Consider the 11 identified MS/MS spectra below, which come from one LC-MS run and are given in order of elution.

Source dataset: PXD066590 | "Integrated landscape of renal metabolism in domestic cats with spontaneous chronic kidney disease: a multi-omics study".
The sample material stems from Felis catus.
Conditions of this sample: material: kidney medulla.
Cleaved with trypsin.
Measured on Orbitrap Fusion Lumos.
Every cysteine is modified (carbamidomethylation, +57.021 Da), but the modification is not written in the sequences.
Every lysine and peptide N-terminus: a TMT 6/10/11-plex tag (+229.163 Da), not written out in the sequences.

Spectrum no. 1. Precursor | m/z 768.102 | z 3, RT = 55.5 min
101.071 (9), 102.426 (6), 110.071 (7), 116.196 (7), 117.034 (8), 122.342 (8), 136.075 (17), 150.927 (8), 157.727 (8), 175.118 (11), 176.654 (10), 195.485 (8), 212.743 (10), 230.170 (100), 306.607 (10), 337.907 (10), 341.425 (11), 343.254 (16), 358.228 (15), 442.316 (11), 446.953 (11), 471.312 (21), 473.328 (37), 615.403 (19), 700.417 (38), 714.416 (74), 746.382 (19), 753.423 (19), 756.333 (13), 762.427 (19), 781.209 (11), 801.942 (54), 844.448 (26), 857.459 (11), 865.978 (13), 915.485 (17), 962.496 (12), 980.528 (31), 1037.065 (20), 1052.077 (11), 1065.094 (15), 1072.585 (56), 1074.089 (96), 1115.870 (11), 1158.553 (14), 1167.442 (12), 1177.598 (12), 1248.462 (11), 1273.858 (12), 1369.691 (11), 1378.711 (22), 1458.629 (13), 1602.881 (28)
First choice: IQTQPGYANTLRDAAPK
ID confidence: 90%
Explained intensity: 44%
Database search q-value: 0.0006
Organism: Felis catus
Residues whose order the peaks leave open: G6-D13, P16-K17
Annotation: cleaved tag at 230.17, y13^2+ at 801.94, b4 at 700.42, y2 at 473.33, y16^2+ at 980.53, y13 at 1602.88, b13^2+ at 844.45, b2 at 471.31, y4 at 615.40, prec-NH3^3+ at 762.43, y12^2+ at 753.42, Y immonium at 136.08, b15^2+ at 915.49, b1 at 343.25, y14^2+ at 865.98, y14-NH3^2+ at 857.46, Q immonium at 101.07

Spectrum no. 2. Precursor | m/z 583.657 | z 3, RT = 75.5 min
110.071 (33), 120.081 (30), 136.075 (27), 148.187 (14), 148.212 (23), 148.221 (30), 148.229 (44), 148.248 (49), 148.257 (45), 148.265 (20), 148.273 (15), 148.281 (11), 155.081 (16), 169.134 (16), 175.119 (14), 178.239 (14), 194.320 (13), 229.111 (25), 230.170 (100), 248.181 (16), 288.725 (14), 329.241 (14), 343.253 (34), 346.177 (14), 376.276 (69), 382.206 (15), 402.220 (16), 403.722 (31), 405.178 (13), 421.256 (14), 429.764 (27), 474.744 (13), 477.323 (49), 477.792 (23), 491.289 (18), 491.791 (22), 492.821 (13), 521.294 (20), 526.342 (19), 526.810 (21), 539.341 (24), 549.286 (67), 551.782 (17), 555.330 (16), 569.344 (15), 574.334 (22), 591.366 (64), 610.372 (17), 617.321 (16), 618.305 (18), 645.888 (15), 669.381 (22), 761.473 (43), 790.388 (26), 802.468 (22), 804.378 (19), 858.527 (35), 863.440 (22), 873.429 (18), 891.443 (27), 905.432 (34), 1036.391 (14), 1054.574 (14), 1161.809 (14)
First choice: DGFPSGTPGLNTK
ID confidence: 99%
Explained intensity: 40%
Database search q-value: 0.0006
Organism: Felis catus
Residues whose order the peaks leave open: D1-G2, P4-G6, G9-L10
Annotation: cleaved tag at 230.17, y1 at 376.28, b3 at 549.29, y3 at 591.37, y2 at 477.32, y5 at 761.47, y6 at 858.53, F immonium at 120.08, y6^2+ at 429.76, b7 at 891.44, b6 at 790.39, y3-NH3 at 574.33, a3 at 521.29, b7-H2O at 873.43, b2 at 402.22, internal-PGLN at 382.21, y6-NH3^2+ at 421.26

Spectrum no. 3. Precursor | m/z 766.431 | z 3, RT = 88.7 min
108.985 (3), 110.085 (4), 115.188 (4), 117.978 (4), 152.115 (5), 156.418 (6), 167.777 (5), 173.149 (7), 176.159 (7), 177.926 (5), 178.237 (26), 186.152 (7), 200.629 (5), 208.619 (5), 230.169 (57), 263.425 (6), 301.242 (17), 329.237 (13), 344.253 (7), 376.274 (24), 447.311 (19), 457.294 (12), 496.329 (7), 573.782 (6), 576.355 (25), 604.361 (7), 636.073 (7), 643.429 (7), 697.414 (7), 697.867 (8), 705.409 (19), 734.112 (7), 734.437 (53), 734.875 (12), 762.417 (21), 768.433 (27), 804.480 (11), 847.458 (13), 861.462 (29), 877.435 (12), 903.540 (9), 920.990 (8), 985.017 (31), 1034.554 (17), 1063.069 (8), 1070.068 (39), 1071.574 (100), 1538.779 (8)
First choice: VGAFTVVCKDADEAK
ID confidence: 99%
Explained intensity: 48%
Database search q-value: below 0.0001
Organism: Felis catus
Residues whose order the peaks leave open: G2-A3, C8-K9, A11-D12
Annotation: cleaved tag at 230.17, y14^2+ at 985.02, b12^2+ at 861.46, b10^2+ at 768.43, y3 at 576.36, y1 at 376.27, y5 at 762.42, b5 at 705.41, y2 at 447.31, a1 at 301.24, b1 at 329.24, y11^2+ at 847.46, b3 at 457.29, y6 at 877.44, b6 at 804.48, b7 at 903.54, y8^2+ at 697.87, y12^2+ at 920.99, b4 at 604.36

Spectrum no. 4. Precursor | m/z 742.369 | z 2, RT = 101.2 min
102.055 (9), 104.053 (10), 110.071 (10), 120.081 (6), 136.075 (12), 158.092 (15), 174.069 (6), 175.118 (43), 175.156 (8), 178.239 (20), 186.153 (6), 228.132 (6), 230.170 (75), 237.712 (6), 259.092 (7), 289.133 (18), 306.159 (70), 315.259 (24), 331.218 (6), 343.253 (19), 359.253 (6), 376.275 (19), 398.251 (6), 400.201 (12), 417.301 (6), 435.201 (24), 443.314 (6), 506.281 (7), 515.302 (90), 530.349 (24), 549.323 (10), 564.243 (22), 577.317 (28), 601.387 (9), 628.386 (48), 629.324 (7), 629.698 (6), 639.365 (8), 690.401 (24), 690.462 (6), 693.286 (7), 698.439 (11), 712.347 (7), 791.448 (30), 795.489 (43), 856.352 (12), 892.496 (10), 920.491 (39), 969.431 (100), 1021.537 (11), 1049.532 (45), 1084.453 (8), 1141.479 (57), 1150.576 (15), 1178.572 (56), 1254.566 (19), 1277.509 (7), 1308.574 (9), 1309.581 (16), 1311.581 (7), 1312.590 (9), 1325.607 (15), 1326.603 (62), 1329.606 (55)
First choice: LGDLYEEEMR
ID confidence: 99%
Explained intensity: 63%
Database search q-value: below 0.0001
Organism: Felis catus
Residues whose order the peaks leave open: none
Annotation: y7 at 969.43, b3 at 515.30, cleaved tag at 230.17, y2 at 306.16, y9 at 1141.48, b8 at 1178.57, b4 at 628.39, b7 at 1049.53, y1 at 175.12, b6 at 920.49, b5 at 791.45, y3 at 435.20, a1 at 315.26, y4 at 564.24, b1 at 343.25, y2-NH3 at 289.13, y1-NH3 at 158.09, a8 at 1150.58, Y immonium at 136.08, y6 at 856.35, a7 at 1021.54, a6 at 892.50, M immonium at 104.05, E immonium at 102.06, y8 at 1084.45, y5 at 693.29, internal-EE at 259.09

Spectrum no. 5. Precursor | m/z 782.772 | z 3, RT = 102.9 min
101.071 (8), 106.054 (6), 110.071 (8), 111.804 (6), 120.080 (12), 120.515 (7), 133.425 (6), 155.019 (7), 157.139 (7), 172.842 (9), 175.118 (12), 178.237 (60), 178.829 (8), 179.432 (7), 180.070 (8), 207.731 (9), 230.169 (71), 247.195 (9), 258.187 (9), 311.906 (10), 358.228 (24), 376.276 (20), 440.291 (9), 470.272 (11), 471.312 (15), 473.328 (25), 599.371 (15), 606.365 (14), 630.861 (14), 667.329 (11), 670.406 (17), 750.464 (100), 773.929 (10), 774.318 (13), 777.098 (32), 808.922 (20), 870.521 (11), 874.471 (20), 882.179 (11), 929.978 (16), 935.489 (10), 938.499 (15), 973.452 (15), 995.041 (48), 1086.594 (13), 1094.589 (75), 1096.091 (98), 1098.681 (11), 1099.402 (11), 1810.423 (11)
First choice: QLQALSSELAQARDETK
ID confidence: 99%
Explained intensity: 35%
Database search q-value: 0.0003
Organism: Felis catus
Residues whose order the peaks leave open: L5-S6, S7-E8, L9-D14
Annotation: cleaved tag at 230.17, y16^2+ at 995.04, prec-NH3^3+ at 777.10, b1 at 358.23, y1 at 376.28, y14^2+ at 874.47, b4 at 670.41, y15^2+ at 938.50, b2 at 471.31, b3 at 599.37, y3 at 606.37, y9^2+ at 630.86, b8 at 1086.59, b6 at 870.52, b15^2+ at 935.49, Q immonium at 101.07

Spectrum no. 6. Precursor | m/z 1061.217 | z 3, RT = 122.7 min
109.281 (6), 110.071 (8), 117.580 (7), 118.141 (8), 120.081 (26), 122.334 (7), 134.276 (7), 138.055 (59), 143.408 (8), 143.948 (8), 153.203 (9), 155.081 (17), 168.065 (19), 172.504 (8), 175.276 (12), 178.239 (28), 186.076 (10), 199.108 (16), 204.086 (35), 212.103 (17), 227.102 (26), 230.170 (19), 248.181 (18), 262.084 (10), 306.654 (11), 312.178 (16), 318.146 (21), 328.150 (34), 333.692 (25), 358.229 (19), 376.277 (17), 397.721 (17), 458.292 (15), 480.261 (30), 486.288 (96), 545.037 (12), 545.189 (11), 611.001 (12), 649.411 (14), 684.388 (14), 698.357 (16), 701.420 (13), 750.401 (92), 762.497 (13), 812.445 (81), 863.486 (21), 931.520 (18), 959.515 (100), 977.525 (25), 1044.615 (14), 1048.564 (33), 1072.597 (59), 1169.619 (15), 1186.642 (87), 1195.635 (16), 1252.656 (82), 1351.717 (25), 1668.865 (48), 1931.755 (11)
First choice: QQPTQFINPETPGYVGFANLPNQVHR
ID confidence: 99%
Explained intensity: 69%
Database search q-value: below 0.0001
Organism: Felis catus
Residues whose order the peaks leave open: P3-T4, P9-T11, P12-Y14, P21-V24, H25-R26
Annotation: b6 at 959.52, b2 at 486.29, y6 at 750.40, b8 at 1186.64, y11 at 1252.66, b5 at 812.45, b7 at 1072.60, y15 at 1668.87, internal-PET at 328.15, y9 at 1048.56, F immonium at 120.08, internal-PE at 227.10, y12 at 1351.72, y8 at 977.53, internal-PGY at 318.15, y7 at 863.49, b1 at 358.23, cleaved tag at 230.17, a6 at 931.52, internal-PG at 155.08, internal-NP at 212.10, y10 at 1195.64, internal-PT at 199.11, y2 at 312.18, b8-NH3 at 1169.62, a2 at 458.29, b4 at 684.39, H immonium at 110.07

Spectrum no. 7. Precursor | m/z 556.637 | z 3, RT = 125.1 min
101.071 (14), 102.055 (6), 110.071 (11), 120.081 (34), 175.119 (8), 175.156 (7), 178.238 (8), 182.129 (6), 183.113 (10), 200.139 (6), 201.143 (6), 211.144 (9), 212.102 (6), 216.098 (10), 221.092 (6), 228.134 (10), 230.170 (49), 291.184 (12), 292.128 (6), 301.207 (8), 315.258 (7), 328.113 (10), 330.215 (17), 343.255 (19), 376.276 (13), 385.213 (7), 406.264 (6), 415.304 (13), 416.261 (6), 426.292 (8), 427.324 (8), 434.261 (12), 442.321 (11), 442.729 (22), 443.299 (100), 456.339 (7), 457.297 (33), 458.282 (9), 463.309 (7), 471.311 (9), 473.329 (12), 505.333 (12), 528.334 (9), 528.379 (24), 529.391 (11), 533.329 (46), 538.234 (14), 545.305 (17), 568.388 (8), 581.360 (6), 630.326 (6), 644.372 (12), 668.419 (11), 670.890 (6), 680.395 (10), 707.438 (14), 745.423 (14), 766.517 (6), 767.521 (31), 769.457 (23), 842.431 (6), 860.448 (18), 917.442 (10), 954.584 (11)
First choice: GFVFQDTVEQLR
ID confidence: 99%
Explained intensity: 30%
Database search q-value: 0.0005
Organism: Felis catus
Residues whose order the peaks leave open: G1-F2, Q10-L11
Annotation: cleaved tag at 230.17, b3 at 533.33, F immonium at 120.08, y7 at 860.45, y4 at 545.31, y6 at 745.42, Q immonium at 101.07, b2 at 434.26, y5 at 644.37, a3 at 505.33, b4 at 680.40, y1 at 175.12, y3 at 416.26, a2 at 406.26, E immonium at 102.06, y7-H2O at 842.43

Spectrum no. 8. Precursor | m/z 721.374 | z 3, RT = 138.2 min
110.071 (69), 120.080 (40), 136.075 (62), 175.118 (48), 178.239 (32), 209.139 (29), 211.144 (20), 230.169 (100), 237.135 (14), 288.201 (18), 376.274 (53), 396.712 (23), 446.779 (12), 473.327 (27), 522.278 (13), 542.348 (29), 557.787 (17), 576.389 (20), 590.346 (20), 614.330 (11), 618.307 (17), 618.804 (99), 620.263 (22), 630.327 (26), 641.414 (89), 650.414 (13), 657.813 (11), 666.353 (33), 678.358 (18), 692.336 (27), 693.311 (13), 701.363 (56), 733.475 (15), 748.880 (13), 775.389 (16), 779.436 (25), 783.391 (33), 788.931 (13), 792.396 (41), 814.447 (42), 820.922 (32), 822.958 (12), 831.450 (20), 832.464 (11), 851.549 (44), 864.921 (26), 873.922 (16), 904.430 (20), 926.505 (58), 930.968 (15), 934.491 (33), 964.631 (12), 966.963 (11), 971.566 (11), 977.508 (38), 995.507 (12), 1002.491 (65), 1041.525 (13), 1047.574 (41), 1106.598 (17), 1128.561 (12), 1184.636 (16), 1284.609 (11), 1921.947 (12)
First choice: YEGGRELSDFISYLQR
ID confidence: 99%
Explained intensity: 42%
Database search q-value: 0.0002
Organism: Felis catus
Residues whose order the peaks leave open: Y1-E2, G3-R5, E6-L7, L14-Q15
Annotation: cleaved tag at 230.17, b9^2+ at 618.80, Y immonium at 136.08, y7 at 926.51, y1 at 175.12, b12^2+ at 792.40, F immonium at 120.08, b12-H2O^2+ at 783.39, y5 at 666.35, y14^2+ at 820.92, b10^2+ at 692.34, b13-H2O^2+ at 864.92, y6 at 779.44, b5^2+ at 396.71, b6-NH3 at 904.43, b4-H2O at 618.31, b5-NH3 at 775.39, b13^2+ at 873.92, y8 at 1041.53, b11^2+ at 748.88, b2 at 522.28, y9 at 1128.56

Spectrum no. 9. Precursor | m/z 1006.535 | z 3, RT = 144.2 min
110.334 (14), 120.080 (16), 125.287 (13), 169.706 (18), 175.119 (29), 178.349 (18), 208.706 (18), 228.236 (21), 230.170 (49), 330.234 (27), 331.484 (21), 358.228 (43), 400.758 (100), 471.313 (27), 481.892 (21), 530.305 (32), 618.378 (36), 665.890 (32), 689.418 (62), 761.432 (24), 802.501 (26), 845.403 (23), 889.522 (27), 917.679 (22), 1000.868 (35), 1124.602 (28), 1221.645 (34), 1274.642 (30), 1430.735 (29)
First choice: QLFALSCTAEEQGVLPEDLSGVIRR
ID confidence: 90%
Explained intensity: 58%
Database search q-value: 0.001
Organism: Felis catus
Residues whose order the peaks leave open: S6-A9, E10-D18, L19-R24
Annotation: y7^2+ at 400.76, b4 at 689.42, cleaved tag at 230.17, b1 at 358.23, b3 at 618.38, prec-NH3^3+ at 1000.87, b9 at 1221.65, y1 at 175.12, y10-NH3 at 1124.60, a1 at 330.23, b2 at 471.31, b5 at 802.50, F immonium at 120.08

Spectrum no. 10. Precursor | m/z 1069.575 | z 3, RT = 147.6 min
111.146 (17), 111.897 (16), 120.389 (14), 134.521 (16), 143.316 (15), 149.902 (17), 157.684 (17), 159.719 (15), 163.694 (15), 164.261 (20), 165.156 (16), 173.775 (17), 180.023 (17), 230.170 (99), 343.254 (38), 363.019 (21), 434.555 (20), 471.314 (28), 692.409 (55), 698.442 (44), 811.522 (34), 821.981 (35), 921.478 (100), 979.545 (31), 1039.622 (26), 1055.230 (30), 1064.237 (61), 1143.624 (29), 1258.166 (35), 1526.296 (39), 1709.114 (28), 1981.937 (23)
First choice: LQLNLVEMKDENATLDGGDVLFTGR
ID confidence: 90%
Explained intensity: 53%
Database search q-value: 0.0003
Organism: Felis catus
Residues whose order the peaks leave open: L3-N4, V6-E7, M8-D10, E11-D16, G17-D19, V20-R25
Annotation: y9 at 921.48, cleaved tag at 230.17, y6 at 692.41, b4 at 698.44, b1 at 343.25, b19^2+ at 1258.17, b10^2+ at 821.98, b5 at 811.52, b16^2+ at 1143.62, b2 at 471.31, b7 at 1039.62

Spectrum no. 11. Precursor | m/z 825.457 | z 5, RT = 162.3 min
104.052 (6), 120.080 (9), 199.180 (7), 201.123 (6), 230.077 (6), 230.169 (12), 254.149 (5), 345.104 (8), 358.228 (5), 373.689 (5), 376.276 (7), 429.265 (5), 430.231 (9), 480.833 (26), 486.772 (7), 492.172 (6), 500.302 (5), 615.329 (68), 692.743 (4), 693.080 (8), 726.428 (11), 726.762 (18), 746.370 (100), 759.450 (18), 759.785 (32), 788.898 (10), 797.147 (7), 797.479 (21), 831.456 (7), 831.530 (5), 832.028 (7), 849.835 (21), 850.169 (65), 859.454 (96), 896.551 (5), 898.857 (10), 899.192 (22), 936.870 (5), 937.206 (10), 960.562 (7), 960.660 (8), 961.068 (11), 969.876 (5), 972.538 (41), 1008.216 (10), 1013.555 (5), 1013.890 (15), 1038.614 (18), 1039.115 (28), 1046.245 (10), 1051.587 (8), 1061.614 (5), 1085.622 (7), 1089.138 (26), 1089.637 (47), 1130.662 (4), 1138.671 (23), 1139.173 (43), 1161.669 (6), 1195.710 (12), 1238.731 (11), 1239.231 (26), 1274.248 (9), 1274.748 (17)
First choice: QAADMILLDDNFASIVTGVEEGRLIFDNLKK
ID confidence: 99%
Explained intensity: 82%
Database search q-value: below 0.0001
Residues whose order the peaks leave open: G18-V19, G22-D27, N28-K30
Annotation: b5 at 746.37, b6 at 859.45, b4 at 615.33, y15^2+ 13C at 1089.64, y16^2+ 13C at 1139.17, b7 at 972.54, y16^3+ 13C at 759.79, y14^2+ 13C at 1039.12, y18^2+ 13C at 1239.23, y15^2+ at 1089.14, y4^2+ at 480.83, y16^2+ at 1138.67, y20^3+ 13C at 899.19, y19^3+ at 849.84, y14^2+ at 1038.61, y15^3+ 13C at 726.76, y16^3+ at 759.45, y19^2+ 13C at 1274.75, y23^3+ 13C at 1013.89, cleaved tag at 230.17, y18^2+ at 1238.73, y15^3+ at 726.43, y12^2+ 13C at 961.07, y21^3+ 13C at 937.21, y20^3+ at 898.86, F immonium at 120.08, y19^2+ at 1274.25, y14^3+ 13C at 693.08, y4 at 960.66, internal-DDN at 345.10, b8 at 1085.62, y1 at 376.28, y17^3+ at 797.15, y12^2+ at 960.56, a6 at 831.46, y10^2+ 13C at 832.03, internal-DDNF at 492.17, internal-SI at 201.12, M immonium at 104.05, internal-DN at 230.08, y23^3+ at 1013.56, b2 at 429.27, b1 at 358.23, y10^2+ at 831.53, b3 at 500.30, y21^3+ at 936.87, y14^3+ at 692.74